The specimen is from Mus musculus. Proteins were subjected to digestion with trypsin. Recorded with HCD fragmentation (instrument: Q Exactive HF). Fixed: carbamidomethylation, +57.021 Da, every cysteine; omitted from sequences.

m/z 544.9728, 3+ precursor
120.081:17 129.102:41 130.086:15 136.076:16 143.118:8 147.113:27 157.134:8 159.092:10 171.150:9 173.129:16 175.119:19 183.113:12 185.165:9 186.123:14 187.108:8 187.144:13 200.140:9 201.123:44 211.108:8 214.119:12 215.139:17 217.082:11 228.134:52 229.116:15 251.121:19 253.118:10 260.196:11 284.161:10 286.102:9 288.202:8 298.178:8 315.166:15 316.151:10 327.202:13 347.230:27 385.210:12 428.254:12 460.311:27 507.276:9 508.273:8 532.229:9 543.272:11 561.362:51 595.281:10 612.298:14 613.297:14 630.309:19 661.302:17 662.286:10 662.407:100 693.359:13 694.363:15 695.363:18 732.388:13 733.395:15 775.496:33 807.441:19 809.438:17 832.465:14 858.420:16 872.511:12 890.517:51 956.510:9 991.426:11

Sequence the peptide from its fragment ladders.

The neutral mass is 1631.897 Da for the 3+ precursor at m/z 544.9728.

y series, read from the C-terminus, beginning at water plus a proton (19.018):
y1 147.113: +128.095 = K
y2 260.196: +113.083 = L/I
y3 347.230: +87.034 = S
y4 460.311: +113.081 = L/I
y5 561.362: +101.051 = T
y6 662.407: +101.045 = T
y7 775.496: +113.089 = L/I
y8 890.517: +115.021 = D
Difference between MH+ and the last y ion: 742.39 = a stretch that the mass alone does not identify

We read the b series from the N-terminus, starting from a proton (1.007):
b2 228.134: +227.127 = a mass that would fit A + R, or L/I + N, or Q + V
b3 327.202: +99.068 = V
b4 428.254: +101.052 = T
b5 543.272: +115.018 = D
b6 630.309: +87.037 = S
b8 858.420: +228.111 = a mass that would fit D + L/I, or E + V, or M + P

The complement of y 890.517 lies 113.09 from b 630.309: L/I

Reading, N- to C-terminus: (227.127 Da)VTDSLDLTTLSLK (unresolved stretches are given as masses). L is written for L/I.

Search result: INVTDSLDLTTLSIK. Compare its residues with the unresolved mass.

227.127 Da is IN, whose residues add up to 227.127.
Calculated mass 1631.898 Da; observed 1631.897 Da.

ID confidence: 99%
Annotated peaks: 129.102 = y1-H2O+, 130.086 = y1-NH3+, 147.113 = y1+, 173.129 = int VT-CO, 183.113 = int VT-H2O, 186.123 = int NV-CO, 187.144 = int LT-CO, 200.140 = a2+, 201.123 = int VT, 211.108 = b2-NH3+, 214.119 = int NV, 215.139 = int LT, 217.082 = int TD, 228.134 = b2+, 229.116 = int LD, 260.196 = y2+, 315.166 = int NVT, 316.151 = int VTD, 327.202 = b3+, 347.230 = y3+, 428.254 = b4+, 460.311 = y4+, 507.276 = y14+++, 543.272 = b5+, 561.362 = y5+, 612.298 = b6-H2O+, 630.309 = b6+, 662.407 = y6+, 775.496 = y7+, 858.420 = b8+, 872.511 = y8-H2O+, 890.517 = y8+